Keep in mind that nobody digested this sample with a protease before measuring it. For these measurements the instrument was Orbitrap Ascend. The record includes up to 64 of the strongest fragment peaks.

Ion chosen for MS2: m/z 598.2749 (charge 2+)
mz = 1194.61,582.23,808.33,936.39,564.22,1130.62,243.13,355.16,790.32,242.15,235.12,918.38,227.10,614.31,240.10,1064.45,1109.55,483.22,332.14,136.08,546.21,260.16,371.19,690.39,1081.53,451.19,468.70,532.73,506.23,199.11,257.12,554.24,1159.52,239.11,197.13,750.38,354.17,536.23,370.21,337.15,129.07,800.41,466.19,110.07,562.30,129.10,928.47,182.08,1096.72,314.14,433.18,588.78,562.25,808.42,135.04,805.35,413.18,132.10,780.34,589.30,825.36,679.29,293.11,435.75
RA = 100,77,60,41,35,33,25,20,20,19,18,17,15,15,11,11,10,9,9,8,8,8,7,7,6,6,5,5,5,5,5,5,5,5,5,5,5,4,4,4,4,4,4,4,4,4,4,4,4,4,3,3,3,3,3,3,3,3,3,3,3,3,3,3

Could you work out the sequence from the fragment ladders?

The neutral mass calculated from the precursor m/z 598.2749 and charge 2+ is 1194.535 Da.

For the y series, read from the C-terminus and start from water plus a proton (19.018):
y1 132.10: +113.08 = L/I
y2 260.16: +128.06 = Q
y? 614.31: +354.15 = a gap of unknown composition
What remains between the final y ion and the whole peptide (MH+)? 581.23 = a gap of unknown composition

b series, reading in from the N-terminus, initial value a proton (1.007):
b2 235.12: +234.11 = a gap consistent with A + Y, or F + S, or H + P
b4 451.19: +216.07 = a gap consistent with D + T, or E + S
b5 582.23: +131.04 = M
b6 679.29: +97.06 = P
b7 808.33: +129.04 = E
b8 936.39: +128.06 = Q
b9 1064.45: +128.06 = Q
Taking water and the last b ion from MH+ leaves 113.08 = L/I

Together the steps give (234.11 Da)(216.07 Da)MPEQQL, with each open stretch written as its mass. Read L as L or I.

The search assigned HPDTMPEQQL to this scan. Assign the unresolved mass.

- HP: calculated 234.112, observed 234.11
- DT: calculated 216.075, observed 216.07
The whole peptide comes to 1194.534 Da, against 1194.535 measured.

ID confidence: 99%
Peak assignments:
ion	m/z
H immonium	110.07
y1	132.10
internal-PE-CO	199.11
internal-PE	227.10
b2	235.12
y2-H2O	242.15
y2-NH3	243.13
internal-QQ	257.12
y2	260.16
internal-PDT	314.14
b3-H2O	332.14
internal-PEQ-H2O	337.15
internal-PEQ	355.16
y3-H2O	370.21
y3-NH3	371.19
b4-H2O	433.18
b4	451.19
b8 2+	468.70
internal-PEQQ	483.22
b9 2+	532.73
a5	554.24
b5-H2O	564.22
b5	582.23
y5	614.31
b6	679.29
a7	780.34
b7-H2O	790.32
b7	808.33
b8-H2O	918.38
b8	936.39
b9	1064.45